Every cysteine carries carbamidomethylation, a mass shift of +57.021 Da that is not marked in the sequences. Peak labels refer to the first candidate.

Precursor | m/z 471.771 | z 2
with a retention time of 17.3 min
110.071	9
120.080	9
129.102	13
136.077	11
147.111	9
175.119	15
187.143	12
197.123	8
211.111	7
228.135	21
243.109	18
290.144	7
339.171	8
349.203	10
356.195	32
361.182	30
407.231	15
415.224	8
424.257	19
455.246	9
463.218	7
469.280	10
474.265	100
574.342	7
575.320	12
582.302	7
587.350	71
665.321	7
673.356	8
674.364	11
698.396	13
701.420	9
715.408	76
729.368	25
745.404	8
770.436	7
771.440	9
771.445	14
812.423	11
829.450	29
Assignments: 175.119 is y1, 211.111 is b2-17, 228.135 is b2, 243.109 is internal-NQ, 290.144 is y2, 339.171 is b3-17, 349.203 is y6-18^2, 356.195 is b3, 361.182 is y3, 415.224 is y7^2, 469.280 is b4, 474.265 is y4, 587.350 is y5, 715.408 is y6, 812.423 is y7-17, 829.450 is y7
Rank 1: LNQILADR
Chance of being right: 99%
Formula: C40H71N13O13
Share of listed intensity explained: 64%
Cleavages seen: 7 of 7
Protein match: ATP-dependent Clp protease proteolytic subunit 2 (clpP2, Q6HBD8)
Taxon: Bacillus thuringiensis
Neutral mass: 941.527 Da

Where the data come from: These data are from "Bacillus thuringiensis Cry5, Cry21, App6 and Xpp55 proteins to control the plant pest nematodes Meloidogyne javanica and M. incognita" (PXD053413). This sample is of Bacillus thuringiensis origin. The peptides come from proteins digested with trypsin. Instrument of acquisition: TripleTOF 6600.